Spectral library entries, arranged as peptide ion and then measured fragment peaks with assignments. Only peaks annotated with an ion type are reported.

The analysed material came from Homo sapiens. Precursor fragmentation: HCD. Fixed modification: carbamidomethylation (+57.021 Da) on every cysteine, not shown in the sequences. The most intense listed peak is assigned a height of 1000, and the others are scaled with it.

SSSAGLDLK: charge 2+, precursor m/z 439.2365
[129.066,431] (internal-AG),
[129.103,323] (y1-H2O),
[130.087,124] (y1-NH3),
[131.082,160] (internal-SA-CO),
[147.077,606] (a2),
[147.113,278] (y1),
[157.061,217] (b2-H2O),
[159.077,94] (internal-SA),
[175.072,410] (b2),
[198.088,252] (internal-SAG-H2O),
[216.098,82] (internal-SAG),
[229.119,50] (internal-LD),
[242.187,154] (y2-H2O),
[244.094,254] (b3-H2O),
[260.198,1000] (y2),
[286.141,285] (internal-GLD),
[343.199,193] (y7-H2O++),
[357.177,117] (internal-AGLD),
[375.225,200] (y3),
[399.225,60] (internal-GLDL),
[488.310,146] (y4),
[545.332,932] (y5),
[616.369,426] (y6),
[685.389,67] (y7-H2O),
[703.401,954] (y7),
[790.433,66] (y8)
Match confidence: confident, 99%

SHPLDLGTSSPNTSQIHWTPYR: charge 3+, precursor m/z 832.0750
[175.118,74] (y1),
[197.103,140] (a2),
[225.098,1000] (b2),
[326.171,239] (internal-PLD),
[430.215,84] (y6++),
[435.235,300] (b4),
[536.282,259] (y4),
[550.256,67] (b5),
[722.363,270] (y5),
[750.375,142] (y12++),
[750.872,156] (y12++ isotope),
[757.376,146] (y20+++),
[837.402,77] (y14++),
[859.418,341] (y6),
[916.439,192] (y16++),
[972.504,105] (y7),
[1030.492,128] (b19++),
[1030.996,194] (b19++ isotope),
[1135.562,433] (y20++),
[1187.594,112] (y9),
[1499.734,206] (y12),
[1500.736,209] (y12 isotope)
Match confidence: confident, 99%

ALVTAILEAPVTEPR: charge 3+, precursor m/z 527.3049
[141.102,135] (internal-AP-CO),
[157.133,472] (a2),
[169.096,230] (internal-AP),
[169.132,301] (internal-PV-CO),
[175.117,134] (y1),
[185.128,392] (b2),
[197.127,191] (internal-PV),
[272.170,407] (y2),
[286.172,107] (internal-TAI),
[349.694,527] (y6++),
[502.260,469] (y4),
[569.363,163] (b6),
[601.327,196] (y5),
[698.380,1000] (y6),
[769.414,192] (y7),
[898.459,172] (y8),
[1011.541,175] (y9)
Match confidence: confident, 99%

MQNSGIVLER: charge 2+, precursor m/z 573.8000
[158.093,60] (y1-NH3),
[175.120,438] (y1),
[243.082,81] (b2-NH3),
[260.108,284] (b2),
[304.163,231] (y2),
[417.246,127] (y3),
[499.277,92] (y9-H2O++),
[516.305,728] (y4),
[629.391,117] (y5),
[686.422,288] (y6),
[773.452,318] (y7),
[870.472,268] (y8-NH3),
[887.496,1000] (y8),
[998.534,105] (y9-NH3)
Match confidence: confident, 99%